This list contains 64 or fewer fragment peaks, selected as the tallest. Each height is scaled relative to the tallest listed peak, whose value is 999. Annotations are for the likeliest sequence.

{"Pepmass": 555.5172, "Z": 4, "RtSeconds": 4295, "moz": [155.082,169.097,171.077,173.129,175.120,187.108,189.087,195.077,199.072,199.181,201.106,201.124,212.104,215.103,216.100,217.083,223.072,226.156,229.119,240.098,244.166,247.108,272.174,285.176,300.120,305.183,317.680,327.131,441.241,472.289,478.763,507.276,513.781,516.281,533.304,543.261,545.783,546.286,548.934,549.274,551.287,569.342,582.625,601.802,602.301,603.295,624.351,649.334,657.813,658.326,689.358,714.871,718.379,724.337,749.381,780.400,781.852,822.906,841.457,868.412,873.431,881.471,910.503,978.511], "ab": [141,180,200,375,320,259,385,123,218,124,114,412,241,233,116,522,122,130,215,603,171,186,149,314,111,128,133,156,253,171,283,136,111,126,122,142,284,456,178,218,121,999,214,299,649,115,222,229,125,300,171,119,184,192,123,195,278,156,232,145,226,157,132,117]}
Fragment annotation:
mz,ion
175.12,y1+
240.10,b2-H2O+
272.17,y2+
285.18,y5++
327.13,b3-H2O+
472.29,y4+
516.28,y10-H2O++
548.93,y15+++
549.27,y15+++ M+1
569.34,y5+
582.63,y16+++
649.33,y12-H2O++
658.33,y12++
714.87,y13++
822.91,y15++
841.46,y8+
873.43,y16++
978.51,y9+
Best hit: EQSETSELHEAHGSQPSLPR
Conf.: 99%
PTMs: none
Monoisotopic mass: 2218.0251 Da
Precursor error: +6.6 ppm
Backbone bonds with an ion: 10 of 19
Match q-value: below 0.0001
Protein: Mediator of DNA damage checkpoint protein 1 (Mdc1, Q5PSV9)
Protein positions: 719-738
Organism: Mus musculus
Residues the ladder does not order: E1-E4, S6-E7, H9-A11, G13-Q15, S17-L18

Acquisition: The sample comes from Mus musculus. Proteolytic enzyme: trypsin. Mass spectrometer Q Exactive Plus, fragmentation HCD.